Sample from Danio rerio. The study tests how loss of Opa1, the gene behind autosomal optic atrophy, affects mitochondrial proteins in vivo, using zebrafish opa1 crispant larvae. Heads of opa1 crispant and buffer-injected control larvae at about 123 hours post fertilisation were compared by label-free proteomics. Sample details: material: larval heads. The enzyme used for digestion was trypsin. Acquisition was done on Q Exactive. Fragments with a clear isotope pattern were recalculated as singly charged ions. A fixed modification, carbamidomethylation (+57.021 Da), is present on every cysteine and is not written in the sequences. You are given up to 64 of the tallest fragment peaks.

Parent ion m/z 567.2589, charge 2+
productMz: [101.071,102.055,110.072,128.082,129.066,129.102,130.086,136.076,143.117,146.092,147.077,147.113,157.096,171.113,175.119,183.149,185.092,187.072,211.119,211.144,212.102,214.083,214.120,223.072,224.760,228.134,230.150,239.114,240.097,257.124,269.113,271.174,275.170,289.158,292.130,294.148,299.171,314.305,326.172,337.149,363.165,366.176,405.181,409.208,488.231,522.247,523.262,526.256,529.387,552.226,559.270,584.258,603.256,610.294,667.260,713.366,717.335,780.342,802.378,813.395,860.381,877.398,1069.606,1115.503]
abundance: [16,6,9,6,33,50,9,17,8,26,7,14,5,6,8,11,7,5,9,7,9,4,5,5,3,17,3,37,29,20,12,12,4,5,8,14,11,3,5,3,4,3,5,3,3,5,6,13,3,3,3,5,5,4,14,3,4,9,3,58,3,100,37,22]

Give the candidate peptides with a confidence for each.
QQPLDEEM(ox)K
How sure: very strong

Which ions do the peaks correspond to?
101.071: a(1) | 102.055: Imm-E | 129.102: y(1)-H2O | 130.086: y(1)-NH3 | 147.113: y(1) | 230.150: y(2)-CH4SO | 239.114: b(2)-H2O | 240.097: b(2)-NH3 | 257.124: b(2) | 294.148: y(2) | 326.172: PLD internal | 337.149: b(3)-NH3 | 405.181: y(3)-H2O | 488.231: y(4)-CH4SO | 552.226: y(4) | 584.258: PLDEE internal | 667.260: y(5) | 780.342: y(6) | 813.395: y(7)-CH4SO | 877.398: y(7)

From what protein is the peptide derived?
Sodium/potassium-transporting ATPase subunit alpha (atp1a1a.4, Q90X33), residues 528 to 536.